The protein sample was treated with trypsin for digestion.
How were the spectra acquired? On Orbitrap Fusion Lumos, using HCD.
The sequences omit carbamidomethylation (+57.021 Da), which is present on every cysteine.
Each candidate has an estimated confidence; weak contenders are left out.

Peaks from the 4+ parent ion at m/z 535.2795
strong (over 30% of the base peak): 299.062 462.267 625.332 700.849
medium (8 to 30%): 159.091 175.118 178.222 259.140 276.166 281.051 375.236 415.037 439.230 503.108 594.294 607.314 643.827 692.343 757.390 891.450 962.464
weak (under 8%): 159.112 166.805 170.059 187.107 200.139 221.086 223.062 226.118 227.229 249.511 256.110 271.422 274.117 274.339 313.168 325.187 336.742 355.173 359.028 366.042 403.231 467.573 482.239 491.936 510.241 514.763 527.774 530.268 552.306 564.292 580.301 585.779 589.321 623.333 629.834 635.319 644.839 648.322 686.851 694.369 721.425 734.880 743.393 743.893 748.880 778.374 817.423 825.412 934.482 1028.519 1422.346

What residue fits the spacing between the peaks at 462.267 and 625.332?
The residue matching the gap of 163.065 is tyrosine (Y), residue mass 163.063.

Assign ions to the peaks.
159.091 = W immonium; 159.112 = int(SV-CO); 175.118 = y1; 187.107 = int(SV); 226.118 = int(PQ); 256.110 = b2-H2O; 259.140 = y2-NH3; 274.117 = b2; 276.166 = y2; 313.168 = y5 2+; 325.187 = int(PQV); 355.173 = b3-H2O; 375.236 = y3; 439.230 = int(PQVN); 462.267 = y4; 467.573 = b12 3+; 510.241 = b4; 530.268 = b9 2+; 580.301 = y10-NH3 2+; 585.779 = b10-NH3 2+; 589.321 = y15 3+; 594.294 = b10 2+; 607.314 = y5-H2O; 623.333 = b5; 625.332 = y5; 635.319 = b11-NH3 2+; 643.827 = b11 2+; 692.343 = b12-NH3 2+; 694.369 = b6; 700.849 = b12 2+; 748.880 = b13-NH3 2+; 757.390 = b13 2+; 825.412 = b7; 962.464 = b8

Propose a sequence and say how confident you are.
WSVHIAMHPQVNIYSVTR 99%